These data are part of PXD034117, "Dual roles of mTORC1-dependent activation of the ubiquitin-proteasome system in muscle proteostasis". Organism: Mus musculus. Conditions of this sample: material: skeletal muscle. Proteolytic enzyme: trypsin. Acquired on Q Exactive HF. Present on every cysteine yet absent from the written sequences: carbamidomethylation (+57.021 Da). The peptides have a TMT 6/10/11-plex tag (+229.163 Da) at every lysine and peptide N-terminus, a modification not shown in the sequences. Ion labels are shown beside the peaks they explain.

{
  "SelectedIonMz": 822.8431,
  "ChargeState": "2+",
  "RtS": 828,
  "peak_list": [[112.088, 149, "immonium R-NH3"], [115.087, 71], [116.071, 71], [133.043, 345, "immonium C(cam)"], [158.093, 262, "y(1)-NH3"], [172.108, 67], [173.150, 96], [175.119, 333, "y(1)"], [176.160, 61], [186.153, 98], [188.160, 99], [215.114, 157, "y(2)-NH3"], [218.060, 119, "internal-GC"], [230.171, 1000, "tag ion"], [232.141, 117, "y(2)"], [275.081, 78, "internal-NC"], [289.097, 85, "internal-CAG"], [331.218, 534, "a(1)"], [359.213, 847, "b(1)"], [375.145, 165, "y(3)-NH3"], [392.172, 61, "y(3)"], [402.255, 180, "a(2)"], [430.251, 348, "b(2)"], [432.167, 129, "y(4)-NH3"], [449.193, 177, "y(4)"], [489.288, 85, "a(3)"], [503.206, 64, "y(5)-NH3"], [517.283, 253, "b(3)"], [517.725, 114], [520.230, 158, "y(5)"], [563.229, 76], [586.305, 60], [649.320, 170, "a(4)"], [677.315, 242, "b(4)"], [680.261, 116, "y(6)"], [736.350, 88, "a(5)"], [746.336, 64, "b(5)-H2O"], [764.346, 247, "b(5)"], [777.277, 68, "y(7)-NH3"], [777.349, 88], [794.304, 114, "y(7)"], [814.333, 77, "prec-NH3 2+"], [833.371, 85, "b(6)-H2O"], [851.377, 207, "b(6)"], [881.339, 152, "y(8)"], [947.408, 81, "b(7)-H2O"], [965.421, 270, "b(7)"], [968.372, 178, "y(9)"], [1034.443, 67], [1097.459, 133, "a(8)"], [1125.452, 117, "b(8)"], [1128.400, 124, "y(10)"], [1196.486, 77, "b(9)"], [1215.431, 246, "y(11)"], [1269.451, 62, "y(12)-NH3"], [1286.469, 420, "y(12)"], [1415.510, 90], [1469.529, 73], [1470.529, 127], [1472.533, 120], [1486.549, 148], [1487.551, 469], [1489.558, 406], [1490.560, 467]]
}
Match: EASCSSNCAGCGR
Chance of being right: 0.99
Modifications: only the fixed ones; Calculated monoisotopic mass: 1643.6653 Da; Share of listed intensity explained: 76%; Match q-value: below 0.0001; Order not shown by the fragments: none